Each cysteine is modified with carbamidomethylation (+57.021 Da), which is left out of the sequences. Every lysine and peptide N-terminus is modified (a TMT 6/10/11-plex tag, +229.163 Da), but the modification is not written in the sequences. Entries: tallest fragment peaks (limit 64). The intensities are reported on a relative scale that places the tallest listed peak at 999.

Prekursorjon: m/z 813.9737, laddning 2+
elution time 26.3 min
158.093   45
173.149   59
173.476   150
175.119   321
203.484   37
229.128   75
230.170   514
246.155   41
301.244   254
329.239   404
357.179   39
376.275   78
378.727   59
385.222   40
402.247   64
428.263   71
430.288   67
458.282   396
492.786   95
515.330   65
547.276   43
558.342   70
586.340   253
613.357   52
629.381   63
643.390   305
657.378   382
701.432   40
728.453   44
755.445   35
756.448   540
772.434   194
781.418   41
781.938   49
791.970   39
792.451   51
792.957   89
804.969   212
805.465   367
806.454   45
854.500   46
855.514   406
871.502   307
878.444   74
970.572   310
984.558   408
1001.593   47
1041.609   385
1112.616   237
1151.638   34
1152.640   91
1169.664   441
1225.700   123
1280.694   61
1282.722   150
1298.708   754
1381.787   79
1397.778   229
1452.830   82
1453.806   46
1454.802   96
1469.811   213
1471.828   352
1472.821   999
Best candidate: VEQAVVEQLGVAR
Conf.: confident
Also possible: nothing close
Mods: only the fixed ones
Chemical formula: C68[13C]4H124N19[15N]O22
Precursor error: +1.5 ppm
Intensity explained: 73%
Bond coverage: 12 of 12
Fragment annotation: y12 = 1298.708, b5 = 756.448, intact tag = 230.170, y11 = 1169.664, b7 = 984.558, b6 = 855.514, b1 = 329.239, b2 = 458.282, y10 = 1041.609, b4 = 657.378, parent-NH3++ = 805.465, y1 = 175.119, y9 = 970.572, y8 = 871.502, y6 = 643.390, a1 = 301.244, b3 = 586.340, b8 = 1112.616, parent-H2O++ = 804.969, y7 = 772.434, b10 = 1282.722, b9 = 1225.700, y11-NH3 = 1152.640, b12 = 1452.830, b11 = 1381.787, y2-NH3 = 229.128, a3 = 558.342, a2 = 430.288, y5 = 515.330, y4 = 402.247, a4 = 629.381, y12-H2O = 1280.694, y1-NH3 = 158.093, a5 = 728.453, y2 = 246.155, y4-NH3 = 385.222, internal VEQ = 357.179

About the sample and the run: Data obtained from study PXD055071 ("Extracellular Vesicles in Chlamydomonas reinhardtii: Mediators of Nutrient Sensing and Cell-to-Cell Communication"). Sample source (organism): Chlamydomonas reinhardtii. Sample conditions: material: extracellular vesicles from culture medium. The digesting enzyme was trypsin. Setup: Orbitrap Fusion, HCD.